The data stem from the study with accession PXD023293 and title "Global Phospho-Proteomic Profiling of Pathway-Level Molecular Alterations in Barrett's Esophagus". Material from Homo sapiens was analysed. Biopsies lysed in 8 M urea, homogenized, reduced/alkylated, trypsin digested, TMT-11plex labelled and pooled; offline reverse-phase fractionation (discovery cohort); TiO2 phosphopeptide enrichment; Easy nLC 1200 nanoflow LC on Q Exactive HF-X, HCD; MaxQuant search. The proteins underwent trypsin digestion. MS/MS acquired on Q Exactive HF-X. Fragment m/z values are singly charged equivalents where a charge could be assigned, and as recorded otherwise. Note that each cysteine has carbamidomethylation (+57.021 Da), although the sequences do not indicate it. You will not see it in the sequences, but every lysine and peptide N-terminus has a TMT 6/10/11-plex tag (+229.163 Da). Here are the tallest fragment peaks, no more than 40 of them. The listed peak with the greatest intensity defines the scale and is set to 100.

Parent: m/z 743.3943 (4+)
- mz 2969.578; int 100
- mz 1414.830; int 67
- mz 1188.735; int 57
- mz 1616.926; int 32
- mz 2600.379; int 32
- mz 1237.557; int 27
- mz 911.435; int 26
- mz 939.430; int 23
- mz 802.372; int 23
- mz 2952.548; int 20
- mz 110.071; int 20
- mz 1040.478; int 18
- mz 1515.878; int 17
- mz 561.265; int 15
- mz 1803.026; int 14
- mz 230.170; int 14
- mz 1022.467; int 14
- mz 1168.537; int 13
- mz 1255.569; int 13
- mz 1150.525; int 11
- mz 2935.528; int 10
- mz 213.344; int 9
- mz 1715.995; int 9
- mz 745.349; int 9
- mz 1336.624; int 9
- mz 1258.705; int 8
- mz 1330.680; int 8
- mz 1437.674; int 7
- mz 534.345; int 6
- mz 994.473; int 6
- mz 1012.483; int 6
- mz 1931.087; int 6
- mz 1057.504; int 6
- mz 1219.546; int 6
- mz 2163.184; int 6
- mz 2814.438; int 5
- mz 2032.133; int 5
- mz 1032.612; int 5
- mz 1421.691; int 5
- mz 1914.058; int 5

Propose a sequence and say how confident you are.
GCNPSGHTQSVTTPEPAKEGTK
Chance of being right: 99%

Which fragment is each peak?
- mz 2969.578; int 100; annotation n/a
- mz 1414.830; int 67; annotation y9
- mz 1188.735; int 57; annotation y7
- mz 1616.926; int 32; annotation y11
- mz 2600.379; int 32; annotation n/a
- mz 1237.557; int 27; annotation b10-H2O
- mz 911.435; int 26; annotation a7
- mz 939.430; int 23; annotation b7
- mz 802.372; int 23; annotation b6
- mz 2952.548; int 20; annotation n/a
- mz 110.071; int 20; annotation immonium H
- mz 1040.478; int 18; annotation b8
- mz 1515.878; int 17; annotation y10
- mz 561.265; int 15; annotation b3
- mz 1803.026; int 14; annotation y13
- mz 230.170; int 14; annotation intact tag
- mz 1022.467; int 14; annotation b8-H2O
- mz 1168.537; int 13; annotation b9
- mz 1255.569; int 13; annotation b10
- mz 1150.525; int 11; annotation b9-H2O
- mz 2935.528; int 10; annotation n/a
- mz 213.344; int 9; annotation n/a
- mz 1715.995; int 9; annotation y12
- mz 745.349; int 9; annotation b5
- mz 1336.624; int 9; annotation b11-H2O
- mz 1258.705; int 8; annotation n/a
- mz 1330.680; int 8; annotation n/a
- mz 1437.674; int 7; annotation b12-H2O
- mz 534.345; int 6; annotation y3
- mz 994.473; int 6; annotation n/a
- mz 1012.483; int 6; annotation a8
- mz 1931.087; int 6; annotation y14
- mz 1057.504; int 6; annotation n/a
- mz 1219.546; int 6; annotation n/a
- mz 2163.184; int 6; annotation n/a
- mz 2814.438; int 5; annotation n/a
- mz 2032.133; int 5; annotation y15
- mz 1032.612; int 5; annotation n/a
- mz 1421.691; int 5; annotation n/a
- mz 1914.058; int 5; annotation y14-NH3